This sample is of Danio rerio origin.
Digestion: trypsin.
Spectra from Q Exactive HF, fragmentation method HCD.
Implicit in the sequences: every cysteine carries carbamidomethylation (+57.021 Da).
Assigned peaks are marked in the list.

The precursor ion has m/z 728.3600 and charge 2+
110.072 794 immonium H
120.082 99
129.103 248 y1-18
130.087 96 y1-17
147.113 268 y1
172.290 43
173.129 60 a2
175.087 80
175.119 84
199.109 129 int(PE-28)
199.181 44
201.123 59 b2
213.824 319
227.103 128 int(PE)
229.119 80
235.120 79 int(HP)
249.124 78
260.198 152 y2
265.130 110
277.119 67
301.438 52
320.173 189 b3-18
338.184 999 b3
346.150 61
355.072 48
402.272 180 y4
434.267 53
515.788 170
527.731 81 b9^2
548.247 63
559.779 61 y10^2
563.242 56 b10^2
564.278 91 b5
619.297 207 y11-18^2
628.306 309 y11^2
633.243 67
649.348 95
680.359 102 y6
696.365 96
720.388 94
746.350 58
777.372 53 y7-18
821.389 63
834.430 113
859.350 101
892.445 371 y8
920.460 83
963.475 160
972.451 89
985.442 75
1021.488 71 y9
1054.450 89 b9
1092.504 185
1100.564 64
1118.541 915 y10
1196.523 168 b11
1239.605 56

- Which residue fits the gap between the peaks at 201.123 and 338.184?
  That is a gap of 137.061, so it matches histidine (H) (residue mass 137.059).

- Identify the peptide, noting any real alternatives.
  TVHPEPDYDAALK [almost certain, 99%]